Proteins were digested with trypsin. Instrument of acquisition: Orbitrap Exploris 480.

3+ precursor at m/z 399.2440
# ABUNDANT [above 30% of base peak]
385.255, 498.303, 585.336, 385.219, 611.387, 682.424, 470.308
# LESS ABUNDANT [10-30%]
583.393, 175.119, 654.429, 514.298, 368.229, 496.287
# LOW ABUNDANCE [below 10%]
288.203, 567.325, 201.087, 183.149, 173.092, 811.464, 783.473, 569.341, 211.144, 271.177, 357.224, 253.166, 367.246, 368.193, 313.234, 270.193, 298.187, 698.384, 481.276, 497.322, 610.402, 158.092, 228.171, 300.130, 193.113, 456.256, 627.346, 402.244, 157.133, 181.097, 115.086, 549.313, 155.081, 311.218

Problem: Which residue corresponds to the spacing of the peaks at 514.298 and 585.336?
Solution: The gap is 71.038, which matches alanine (A), residue mass 71.037.

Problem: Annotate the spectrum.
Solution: [(175.119, "y1 +R"), (288.203, "y2 +I"), (385.255, "y3 +P"), (514.298, "y4 +E"), (585.336, "y5 +A"), (270.193, "b2 +IR"), (385.219, "b3 +D"), (193.113, "b3++"), (498.303, "b4 +I"), (611.387, "b5 +I"), (682.424, "b6 +A"), (811.464, "b7 +E"), (158.092, "y1-NH3"), (271.177, "y2-NH3"), (367.246, "y3-H2O"), (368.229, "y3-NH3"), (496.287, "y4-H2O"), (567.325, "y5-H2O"), (253.166, "b2-NH3"), (368.193, "b3-NH3"), (481.276, "b4-NH3"), (357.224, "a3"), (470.308, "a4"), (583.393, "a5"), (654.429, "a6"), (783.473, "a7"), (173.092, "int. AE-CO"), (183.149, "int. PI-CO"), (201.087, "int. AE"), (211.144, "int. PI")]

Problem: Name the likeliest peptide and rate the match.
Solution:
1) IRDIIAEPIR, probability 0.99

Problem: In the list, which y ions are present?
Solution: y1, y2, y3, y4 and y5.

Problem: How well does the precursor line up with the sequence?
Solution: The computed m/z is 399.2434; the error is therefore +1.4 ppm.

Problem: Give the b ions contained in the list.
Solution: b2, b3, b4, b5, b6 and b7.

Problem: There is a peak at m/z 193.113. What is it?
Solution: Ion: b3++. m/z: 193.113. Corresponds to the first 3 residues (IRD), charge 2+.